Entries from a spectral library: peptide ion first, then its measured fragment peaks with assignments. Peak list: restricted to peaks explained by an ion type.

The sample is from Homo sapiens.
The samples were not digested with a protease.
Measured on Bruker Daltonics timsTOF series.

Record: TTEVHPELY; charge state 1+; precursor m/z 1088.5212
- (1070.504 | 10.0) <prec-H2O>
- (969.456 | 1.8) <y8-H2O>
- (907.444 | 38.3) <b8>
- (886.433 | 3.6) <y7>
- (880.464 | 1.7) <a8 13C>
- (879.449 | 7.1) <a8>
- (868.419 | 2.1) <y7-H2O>
- (794.363 | 9.5) <b7>
- (757.386 | 12.4) <y6>
- (739.363 | 1.9) <y6-H2O>
- (665.318 | 2.8) <b6>
- (659.308 | 1.3) <y5 13C>
- (658.314 | 32.5) <y5>
- (640.303 | 11.8) <y5-H2O>
- (568.268 | 100.0) <b5>
- (550.258 | 4.7) <b5-H2O>
- (540.272 | 35.9) <a5>
- (521.256 | 18.7) <y4>
- (477.237 | 3.6) <int. HPEL>
- (431.211 | 4.2) <b4>
- (364.155 | 1.1) <int. HPE>
- (346.145 | 3.3) <int. HPE-H2O>
- (340.184 | 2.5) <int. PEL>
- (332.144 | 2.2) <b3>
- (235.116 | 1.7) <int. HP>
Posterior probability: 99%

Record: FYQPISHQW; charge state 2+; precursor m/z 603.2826
- (1001.510 | 2.0) <b8>
- (895.441 | 6.3) <y7>
- (878.410 | 30.8) <y7-NH3>
- (877.430 | 10.2) <y7-H2O>
- (873.414 | 2.0) <b7>
- (767.378 | 100.0) <y6>
- (750.354 | 9.4) <y6-NH3>
- (749.368 | 2.4) <y6-H2O>
- (670.318 | 5.8) <y5>
- (652.323 | 7.1) <y5-H2O>
- (563.291 | 21.1) <int. PISHQ>
- (557.242 | 19.6) <y4>
- (539.227 | 1.8) <y4-H2O>
- (470.209 | 5.0) <y3>
- (439.202 | 9.3) <b3>
- (435.230 | 2.4) <int. PISH>
- (333.146 | 1.6) <y2>
- (315.140 | 1.5) <y2-H2O>
- (311.134 | 4.7) <b2>
- (292.124 | 2.7) <int. YQ>
- (283.139 | 12.5) <a2>
Posterior probability: 99%

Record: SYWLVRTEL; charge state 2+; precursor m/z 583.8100
- (1035.519 | 3.4) <b8>
- (1007.532 | 1.4) <a8>
- (916.518 | 100.0) <y7>
- (899.498 | 3.0) <y7-NH3>
- (898.505 | 1.5) <y7-H2O>
- (730.442 | 76.0) <y6>
- (617.358 | 52.7) <y5>
- (599.346 | 4.2) <y5-H2O>
- (532.248 | 1.8) <b4-H2O>
- (518.290 | 14.3) <y4>
- (437.179 | 9.8) <b3>
- (251.103 | 2.1) <b2>
Posterior probability: 99%

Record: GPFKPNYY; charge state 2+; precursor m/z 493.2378
- (928.456 | 33.1) <y7>
- (831.396 | 76.8) <y6>
- (804.403 | 93.2) <b7>
- (786.404 | 30.0) <b7-H2O>
- (776.407 | 10.8) <a7>
- (747.371 | 17.0) <int. PFKPNY>
- (684.331 | 67.1) <y5>
- (641.335 | 91.7) <b6>
- (624.300 | 16.1) <b6-NH3>
- (556.235 | 100.0) <y4>
- (539.201 | 24.8) <y4-NH3>
- (503.255 | 10.3) <int. KPNY>
- (430.239 | 12.9) <b4>
- (394.191 | 28.6) <b7-NH3++>
- (375.158 | 14.7) <int. PNY>
- (345.139 | 26.9) <y2>
Posterior probability: 99%

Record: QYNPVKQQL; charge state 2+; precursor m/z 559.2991
- (989.529 | 8.8) <y8>
- (986.495 | 7.5) <b8>
- (969.474 | 5.2) <b8-NH3>
- (858.443 | 11.5) <b7>
- (841.415 | 27.4) <b7-NH3>
- (826.472 | 42.7) <y7>
- (809.451 | 11.7) <y7-NH3>
- (712.428 | 100.0) <y6>
- (615.377 | 13.4) <y5>
- (584.275 | 20.2) <b5-H2O>
- (581.334 | 14.2) <int. PVKQQ>
- (516.309 | 39.6) <y4>
- (499.285 | 7.3) <y4-NH3>
- (486.189 | 3.5) <b4-NH3>
- (485.240 | 3.3) <b8-NH3++>
- (453.280 | 4.7) <int. PVKQ>
- (439.265 | 7.3) <int. NPVK>
- (406.167 | 7.1) <b3>
- (388.161 | 15.2) <b3-H2O>
- (348.202 | 5.0) <y6-NH3++>
- (292.122 | 5.5) <b2>
- (274.116 | 3.2) <b2-H2O>
- (264.129 | 10.6) <a2>
Posterior probability: 99%